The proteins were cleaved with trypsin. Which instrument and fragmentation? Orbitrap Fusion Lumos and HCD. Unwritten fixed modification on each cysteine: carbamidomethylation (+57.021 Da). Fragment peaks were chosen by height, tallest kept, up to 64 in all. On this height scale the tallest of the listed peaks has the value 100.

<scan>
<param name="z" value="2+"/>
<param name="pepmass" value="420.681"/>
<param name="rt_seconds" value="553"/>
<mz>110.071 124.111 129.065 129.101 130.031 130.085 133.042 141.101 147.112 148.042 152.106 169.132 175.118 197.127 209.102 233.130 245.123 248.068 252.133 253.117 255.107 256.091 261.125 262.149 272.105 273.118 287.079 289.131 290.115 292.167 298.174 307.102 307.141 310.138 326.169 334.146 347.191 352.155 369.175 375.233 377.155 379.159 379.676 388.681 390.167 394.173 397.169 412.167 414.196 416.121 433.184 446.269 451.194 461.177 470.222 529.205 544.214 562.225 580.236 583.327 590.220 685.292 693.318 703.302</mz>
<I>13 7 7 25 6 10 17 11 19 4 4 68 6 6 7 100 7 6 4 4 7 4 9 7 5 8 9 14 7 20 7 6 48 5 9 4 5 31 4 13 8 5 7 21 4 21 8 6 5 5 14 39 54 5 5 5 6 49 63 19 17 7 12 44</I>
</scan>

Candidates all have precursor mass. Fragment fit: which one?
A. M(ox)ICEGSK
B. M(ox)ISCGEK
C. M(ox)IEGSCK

The peptide is M(ox)IEGSCK (C). How many b and y ions match? 4 for A, 4 for B and 8 for C.

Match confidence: 99%
What each peak is:
233.130: a2
580.236: y5
451.194: y4
562.225: y5-H2O
307.141: y2
129.101: y1-H2O
394.173: y3
388.681: p-CH4SO^2+
147.112: y1
133.042: Imm-C(cam)
433.184: y4-H2O
289.131: y2-H2O
693.318: y6
130.085: y1-NH3
261.125: b2
326.169: b3-CH4SO
290.115: y2-NH3
412.167: p-NH3^2+
197.127: b2-CH4SO
248.068: int(SC)
470.222: b5-CH4SO
390.167: b3